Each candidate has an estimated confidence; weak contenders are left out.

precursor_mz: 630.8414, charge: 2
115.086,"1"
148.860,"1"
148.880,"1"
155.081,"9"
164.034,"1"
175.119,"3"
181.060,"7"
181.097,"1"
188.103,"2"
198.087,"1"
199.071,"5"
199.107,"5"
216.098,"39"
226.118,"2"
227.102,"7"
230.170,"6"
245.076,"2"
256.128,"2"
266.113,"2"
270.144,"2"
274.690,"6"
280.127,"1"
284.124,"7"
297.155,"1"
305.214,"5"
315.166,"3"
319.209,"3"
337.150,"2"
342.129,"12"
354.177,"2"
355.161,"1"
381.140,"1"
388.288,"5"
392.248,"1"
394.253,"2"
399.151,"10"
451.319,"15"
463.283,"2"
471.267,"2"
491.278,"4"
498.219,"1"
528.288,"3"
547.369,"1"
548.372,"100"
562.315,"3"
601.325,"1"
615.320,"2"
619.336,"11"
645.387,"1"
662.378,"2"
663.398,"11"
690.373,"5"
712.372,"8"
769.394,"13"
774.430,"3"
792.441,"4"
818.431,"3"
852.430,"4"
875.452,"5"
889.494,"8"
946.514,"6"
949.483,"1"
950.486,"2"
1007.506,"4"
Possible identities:
1. SQVGPEDPK(tmtpro), 99%
Elemental formula: C48[13C]7H90N12[15N]2O19
Mass error: +0.0 ppm
From protein: Opioid growth factor receptor (Ogfr, Q99PG2)
Taxon: Mus musculus
Ions assigned: 451.319 (y1); 548.372 (y2); 663.398 (y3); 792.441 (y4); 889.494 (y5); 946.514 (y6); 216.098 (b2); 315.166 (b3); 645.387 (y3-H2O); 774.430 (y4-H2O); 198.087 (b2-H2O); 199.071 (b2-NH3); 297.155 (b3-H2O); 354.177 (b4-H2O); 355.161 (b4-NH3); 188.103 (a2); 155.081 (internal-GP); 199.107 (internal-PE-CO); 227.102 (internal-PE); 245.076 (internal-ED); 266.113 (internal-GPE-H2O); 284.124 (internal-GPE); 342.129 (internal-PED); 399.151 (internal-GPED); 305.214 (intact tag)

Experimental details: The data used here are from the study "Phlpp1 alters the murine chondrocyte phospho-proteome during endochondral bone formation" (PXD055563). Source organism: Mus musculus. Digestion: trypsin. What were the spectra measured on? Orbitrap Fusion Lumos.